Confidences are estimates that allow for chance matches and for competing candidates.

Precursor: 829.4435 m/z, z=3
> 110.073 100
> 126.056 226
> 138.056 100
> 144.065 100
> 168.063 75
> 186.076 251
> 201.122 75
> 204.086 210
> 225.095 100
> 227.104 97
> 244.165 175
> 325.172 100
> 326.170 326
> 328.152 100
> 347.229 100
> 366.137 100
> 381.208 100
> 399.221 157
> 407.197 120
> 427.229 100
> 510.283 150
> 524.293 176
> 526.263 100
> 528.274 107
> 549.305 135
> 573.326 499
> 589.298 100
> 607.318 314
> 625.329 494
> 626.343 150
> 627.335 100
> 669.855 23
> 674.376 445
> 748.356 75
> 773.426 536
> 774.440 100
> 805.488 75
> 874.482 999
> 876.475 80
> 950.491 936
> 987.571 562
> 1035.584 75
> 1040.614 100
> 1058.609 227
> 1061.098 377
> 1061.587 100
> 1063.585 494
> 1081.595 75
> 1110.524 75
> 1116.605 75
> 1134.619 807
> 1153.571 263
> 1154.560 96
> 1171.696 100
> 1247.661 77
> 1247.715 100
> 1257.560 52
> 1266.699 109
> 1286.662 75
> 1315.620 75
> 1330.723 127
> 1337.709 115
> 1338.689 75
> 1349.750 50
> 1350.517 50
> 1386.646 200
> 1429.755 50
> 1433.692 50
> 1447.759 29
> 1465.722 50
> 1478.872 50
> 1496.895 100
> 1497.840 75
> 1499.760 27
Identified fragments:
110.073: imm H
138.056: HexNAc fragment
144.065: HexNAc fragment
168.063: HexNAc-2H2O
186.076: HexNAc-H2O
201.122: int. VT
204.086: HexNAc
225.095: b2
227.104: int. PE
326.170: int. PLD
328.152: int. TPE
347.229: y3
366.137: HexHexNAc
399.221: int. TVTP
407.197: b4-18
573.326: y5
607.318: b6-18
625.329: b6
674.376: y6
773.426: y7
874.482: y8
950.491: b9
987.571: y9
1035.584: a10
1040.614: y10-18
1058.609: y10
1061.098: Y0(2+)
1063.585: b10
1116.605: b11-18
1134.619: b11
1171.696: y11
1247.715: b12
1330.723: b13-18
1478.872: y14-18
Assignment: HSVTVTPLDLALTVTPEVTK with O-linked sugar of composition HexNAc1Hex1 (+365.132 Da); the site is not settled
Est. probability: 90%

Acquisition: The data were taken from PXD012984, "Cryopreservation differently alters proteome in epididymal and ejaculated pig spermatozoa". In terms of species, the sample is from Sus scrofa domesticus. Conditions of this sample: material: spermatozoa. Protease: trypsin. Instrument: TripleTOF 5600.